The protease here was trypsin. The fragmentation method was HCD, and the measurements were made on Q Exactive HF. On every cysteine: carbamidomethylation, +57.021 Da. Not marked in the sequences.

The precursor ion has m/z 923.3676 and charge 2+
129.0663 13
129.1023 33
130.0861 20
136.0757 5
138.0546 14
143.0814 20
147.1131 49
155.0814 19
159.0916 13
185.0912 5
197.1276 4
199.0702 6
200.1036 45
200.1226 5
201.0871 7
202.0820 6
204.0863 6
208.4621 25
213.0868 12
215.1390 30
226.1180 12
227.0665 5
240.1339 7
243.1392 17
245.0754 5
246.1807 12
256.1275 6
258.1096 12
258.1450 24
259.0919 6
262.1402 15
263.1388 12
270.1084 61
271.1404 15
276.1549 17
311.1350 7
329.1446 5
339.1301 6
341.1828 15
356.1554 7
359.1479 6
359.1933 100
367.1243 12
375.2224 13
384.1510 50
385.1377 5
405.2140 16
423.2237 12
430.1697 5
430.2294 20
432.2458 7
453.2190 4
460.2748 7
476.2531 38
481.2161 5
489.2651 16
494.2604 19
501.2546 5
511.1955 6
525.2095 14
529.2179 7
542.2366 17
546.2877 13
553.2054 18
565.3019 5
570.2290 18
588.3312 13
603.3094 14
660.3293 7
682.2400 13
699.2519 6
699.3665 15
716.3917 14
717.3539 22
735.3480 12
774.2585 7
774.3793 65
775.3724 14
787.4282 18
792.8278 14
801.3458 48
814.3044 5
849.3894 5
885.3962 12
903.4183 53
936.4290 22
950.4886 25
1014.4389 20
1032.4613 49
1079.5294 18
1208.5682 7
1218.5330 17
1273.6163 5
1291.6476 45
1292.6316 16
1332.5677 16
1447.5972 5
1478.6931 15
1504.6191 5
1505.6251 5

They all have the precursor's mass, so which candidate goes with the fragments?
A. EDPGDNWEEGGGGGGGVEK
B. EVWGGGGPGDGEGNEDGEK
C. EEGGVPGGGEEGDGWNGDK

Answer: A (EDPGDNWEEGGGGGGGVEK). Series b and y, matched ions: 19 for A, 3 for B and 3 for C.

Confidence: 90%
Fragment ions: y(1) +K at 147.1131; y(2) +E at 276.1549; y(3) +V at 375.2224; y(4) +G at 432.2458; y(5) +G at 489.2651; y(6) +G at 546.2877; y(7) +G at 603.3094; y(8) +G at 660.3293; y(9) +G at 717.3539; y(10) +G at 774.3793; y(11) +E at 903.4183; y(12) +E at 1032.4613; y(13) +W at 1218.5330; y(14) +N at 1332.5677; y(15) +D at 1447.5972; y(16) +G at 1504.6191; y(17)^2+ +P at 801.3458; b(2) +ED at 245.0754; b(7) at 814.3044; y(1)-H2O at 129.1023; y(1)-NH3 at 130.0861; y(2)-H2O at 258.1450; y(11)-H2O at 885.3962; y(12)-H2O at 1014.4389; y(17)-NH3^2+ at 792.8278; b(2)-H2O at 227.0665; internal DPG at 270.1084; internal GGGV at 271.1404; internal PGDN at 384.1510; internal DPGD at 385.1377; internal NWE at 430.1697; internal PGDNW at 570.2290; W immonium at 159.0916; y(16) 13C at 1505.6251